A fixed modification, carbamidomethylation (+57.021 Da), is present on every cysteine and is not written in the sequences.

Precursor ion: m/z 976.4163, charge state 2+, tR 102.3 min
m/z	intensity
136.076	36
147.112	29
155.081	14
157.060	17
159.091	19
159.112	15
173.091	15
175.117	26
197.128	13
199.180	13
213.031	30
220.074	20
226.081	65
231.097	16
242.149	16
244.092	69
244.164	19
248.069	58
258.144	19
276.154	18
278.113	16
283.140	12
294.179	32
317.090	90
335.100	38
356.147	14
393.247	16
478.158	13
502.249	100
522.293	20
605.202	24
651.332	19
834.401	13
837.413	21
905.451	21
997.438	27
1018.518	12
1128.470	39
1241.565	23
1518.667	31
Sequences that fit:
- SCSVGGYLMCWEEVFK (confidence 99%)
Mods: only the fixed ones; Elemental formula: C86H126N20O26S3; Cleavages seen: 12 of 15; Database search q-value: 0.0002; Species: Nitrospira moscoviensis; Order not shown by the fragments: S1-C2, G5-Y7
Identified fragments:
mz,ion
317.090,b3-H2O
248.069,b2
1128.470,y8
335.100,b3
136.076,Y immonium
294.179,y2
1518.667,y12
147.112,y1
997.438,y7
605.202,internal CWEE
1241.565,y9
837.413,y6
220.074,a2
522.293,y4
651.332,y5
159.091,W immonium
393.247,y3
278.113,internal GGY
478.158,internal MCW

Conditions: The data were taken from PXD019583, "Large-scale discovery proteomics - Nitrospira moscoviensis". The sample analysed here came from Nitrospira moscoviensis. The protease used was trypsin. Tandem mass spectra were obtained on Q Exactive.